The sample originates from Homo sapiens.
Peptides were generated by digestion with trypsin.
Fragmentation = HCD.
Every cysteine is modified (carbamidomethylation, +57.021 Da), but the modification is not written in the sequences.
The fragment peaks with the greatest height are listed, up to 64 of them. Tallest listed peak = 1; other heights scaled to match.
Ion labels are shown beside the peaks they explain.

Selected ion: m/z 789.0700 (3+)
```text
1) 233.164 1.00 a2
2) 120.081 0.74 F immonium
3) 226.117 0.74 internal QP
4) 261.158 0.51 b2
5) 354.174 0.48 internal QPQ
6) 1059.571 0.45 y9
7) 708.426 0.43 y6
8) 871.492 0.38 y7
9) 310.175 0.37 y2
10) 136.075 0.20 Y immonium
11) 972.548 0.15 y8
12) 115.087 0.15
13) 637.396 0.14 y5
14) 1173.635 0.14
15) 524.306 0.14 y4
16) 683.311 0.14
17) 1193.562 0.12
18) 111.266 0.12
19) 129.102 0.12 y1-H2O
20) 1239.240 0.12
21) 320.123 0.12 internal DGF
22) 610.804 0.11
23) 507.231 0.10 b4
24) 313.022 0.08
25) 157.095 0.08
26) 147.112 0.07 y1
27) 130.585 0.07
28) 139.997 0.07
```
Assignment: FLMDGFQPQQLSTYALTLYK with an M+1 precursor [0.90]
Mods: none
Formula: C111H166N24O31S
Stretches of unproven order: F1-L2, M3-D4, G5-L11, T17-L18